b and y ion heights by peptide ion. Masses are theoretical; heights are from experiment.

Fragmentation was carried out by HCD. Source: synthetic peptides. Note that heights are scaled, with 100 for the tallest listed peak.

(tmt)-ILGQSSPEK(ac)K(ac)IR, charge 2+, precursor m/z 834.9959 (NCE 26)
<peaks>
(175.119 | 32) "y1"
(288.203 | 8) "y2"
(343.254 | 100) "b1"
(456.338 | 54) "b2"
(513.360 | 10) "b3"
(628.414 | 22) "y4"
(641.418 | 23) "b4"
(691.398 | 8) "b10(2+)"
(728.450 | 21) "b5"
(815.482 | 28) "b6"
(854.509 | 28) "y6"
(941.541 | 14) "y7"
(1028.573 | 30) "y8"
(1041.578 | 26) "b8"
(1156.632 | 16) "y9"
(1211.683 | 12) "b9"
(1213.654 | 64) "y10"
(1326.738 | 54) "y11"
(1381.789 | 10) "b10"
(1494.873 | 12) "b11"
</peaks>

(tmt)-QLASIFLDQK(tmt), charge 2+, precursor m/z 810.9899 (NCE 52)
<peaks>
(358.229 | 100) "b1"
(376.276 | 14) "y1"
(471.313 | 42) "b2"
(504.334 | 11) "y2"
(542.350 | 36) "b3"
(619.361 | 3) "y3"
(629.382 | 24) "b4"
(742.466 | 3) "b5"
</peaks>

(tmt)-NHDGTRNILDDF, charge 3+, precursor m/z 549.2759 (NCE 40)
<peaks>
(166.086 | 98) "y1"
(241.140 | 19) "b2(2+)"
(281.113 | 20) "y2"
(298.653 | 14) "b3(2+)"
(327.164 | 10) "b4(2+)"
(344.213 | 36) "b1"
(446.730 | 3) "y7(2+)"
(455.738 | 31) "b6(2+)"
(481.272 | 18) "b2"
(512.760 | 100) "b7(2+)"
(569.302 | 45) "b8(2+)"
(596.299 | 46) "b3"
(625.844 | 13) "b9(2+)"
(683.357 | 49) "b10(2+)"
(740.871 | 27) "b11(2+)"
</peaks>